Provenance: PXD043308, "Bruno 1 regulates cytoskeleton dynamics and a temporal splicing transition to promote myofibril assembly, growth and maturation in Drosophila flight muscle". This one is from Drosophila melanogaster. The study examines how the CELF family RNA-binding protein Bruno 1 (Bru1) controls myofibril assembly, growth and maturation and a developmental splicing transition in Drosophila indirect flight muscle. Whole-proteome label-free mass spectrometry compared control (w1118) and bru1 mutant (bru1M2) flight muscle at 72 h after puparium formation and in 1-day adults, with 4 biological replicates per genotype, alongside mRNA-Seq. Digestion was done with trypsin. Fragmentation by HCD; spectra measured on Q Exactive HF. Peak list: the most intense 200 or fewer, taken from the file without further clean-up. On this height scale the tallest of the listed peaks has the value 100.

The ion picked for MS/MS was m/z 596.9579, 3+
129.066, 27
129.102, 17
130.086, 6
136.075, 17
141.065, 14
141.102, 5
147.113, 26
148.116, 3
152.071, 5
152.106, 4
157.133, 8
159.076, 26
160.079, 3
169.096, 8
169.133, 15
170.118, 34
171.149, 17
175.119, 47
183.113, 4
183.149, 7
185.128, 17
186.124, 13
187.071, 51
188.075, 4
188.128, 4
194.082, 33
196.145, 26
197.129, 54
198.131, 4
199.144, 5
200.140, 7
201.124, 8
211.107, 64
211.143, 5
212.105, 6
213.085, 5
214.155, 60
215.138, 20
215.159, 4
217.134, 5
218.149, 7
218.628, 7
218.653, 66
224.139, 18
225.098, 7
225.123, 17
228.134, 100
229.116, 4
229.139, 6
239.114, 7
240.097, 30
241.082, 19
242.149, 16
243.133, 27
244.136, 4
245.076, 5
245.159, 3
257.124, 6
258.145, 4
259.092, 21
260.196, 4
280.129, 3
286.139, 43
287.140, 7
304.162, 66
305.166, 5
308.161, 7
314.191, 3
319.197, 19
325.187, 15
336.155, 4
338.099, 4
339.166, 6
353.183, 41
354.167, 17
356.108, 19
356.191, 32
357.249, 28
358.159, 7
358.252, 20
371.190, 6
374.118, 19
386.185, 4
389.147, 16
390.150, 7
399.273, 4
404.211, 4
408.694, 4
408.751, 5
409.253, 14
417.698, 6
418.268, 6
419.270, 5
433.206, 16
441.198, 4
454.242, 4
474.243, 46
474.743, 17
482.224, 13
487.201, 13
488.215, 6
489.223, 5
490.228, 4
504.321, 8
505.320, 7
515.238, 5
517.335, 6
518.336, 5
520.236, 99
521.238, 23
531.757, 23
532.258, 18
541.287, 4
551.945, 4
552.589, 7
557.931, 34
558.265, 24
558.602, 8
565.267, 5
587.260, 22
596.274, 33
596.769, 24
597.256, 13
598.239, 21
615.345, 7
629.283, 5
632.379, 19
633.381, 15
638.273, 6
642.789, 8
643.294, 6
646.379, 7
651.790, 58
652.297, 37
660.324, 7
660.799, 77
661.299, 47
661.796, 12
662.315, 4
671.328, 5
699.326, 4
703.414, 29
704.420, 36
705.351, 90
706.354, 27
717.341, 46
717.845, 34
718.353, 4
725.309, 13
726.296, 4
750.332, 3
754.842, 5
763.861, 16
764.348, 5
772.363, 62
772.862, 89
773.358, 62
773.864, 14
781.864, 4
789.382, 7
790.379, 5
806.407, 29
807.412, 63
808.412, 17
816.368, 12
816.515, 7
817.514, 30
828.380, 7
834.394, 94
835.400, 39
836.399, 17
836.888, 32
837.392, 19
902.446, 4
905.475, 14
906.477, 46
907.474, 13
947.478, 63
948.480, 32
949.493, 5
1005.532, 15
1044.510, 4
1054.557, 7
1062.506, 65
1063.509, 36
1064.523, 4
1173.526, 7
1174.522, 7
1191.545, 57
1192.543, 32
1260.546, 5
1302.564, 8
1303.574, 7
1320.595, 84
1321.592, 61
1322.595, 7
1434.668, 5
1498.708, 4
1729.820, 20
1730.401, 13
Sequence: VQQIEEDLEK(cam)SEER
Confidence: good
PTMs: carbamidomethylation on K10
Molecular formula: C73H121N21O31
Precursor mass error: -1.0 ppm
Intensity explained: 56%
Cleavages seen: 12 of 13
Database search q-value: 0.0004
Species: Drosophila melanogaster
Stretches of unproven order: V1-Q2
Peak annotations: {"228.134": "b2", "520.236": "y4", "834.394": "y6", "705.351": "y5", "772.862": "y12-17(2+)", "1320.595": "y10", "660.799": "y10(2+)", "304.162": "y2", "1062.506": "y8", "211.107": "b2-17", "947.478": "y7", "772.363": "y12-18(2+)", "773.358": "y12-17(2+) iso1", "1321.592": "y10 iso1", "214.155": "internal-QI-28", "651.790": "y10-18(2+)", "1191.545": "y9", "175.119": "y1", "661.299": "y10(2+) iso1", "717.341": "y11(2+)", "474.243": "y7(2+)", "353.183": "y5(2+)", "835.400": "y6 iso1", "652.297": "y10-18(2+) iso1", "1063.509": "y8 iso1", "717.845": "y11(2+) iso1", "1192.543": "y9 iso1", "836.888": "y13-17(2+)", "948.480": "y7 iso1", "356.191": "b3", "706.354": "y5 iso1", "243.133": "internal-IE", "531.757": "y8(2+)", "521.238": "y4 iso1", "259.092": "internal-EE", "215.138": "internal-IE-28", "241.082": "internal-EE-18", "356.108": "internal-EED-18", "374.118": "internal-EED", "837.392": "y13-17(2+) iso1", "532.258": "y8(2+) iso1", "836.399": "y6 iso2", "474.743": "y7(2+) iso1", "225.123": "internal-IE-18", "433.206": "y3", "242.149": "internal-QI", "773.864": "y12-17(2+) iso2", "487.201": "internal-IEED", "661.796": "y10(2+) iso2", "201.124": "internal-DL-28", "200.140": "a2", "1174.522": "y9-17", "1322.595": "y10 iso2", "358.159": "internal-EDL", "257.124": "internal-QQ", "417.698": "y6(2+)", "339.166": "b3-17", "229.139": "b2 iso1", "371.190": "internal-QIE", "245.076": "internal-ED", "305.166": "y2 iso1", "215.159": "internal-QI-28 iso1", "718.353": "y11(2+) iso2", "408.694": "y6-18(2+)", "244.136": "internal-IE iso1", "229.116": "internal-DL"}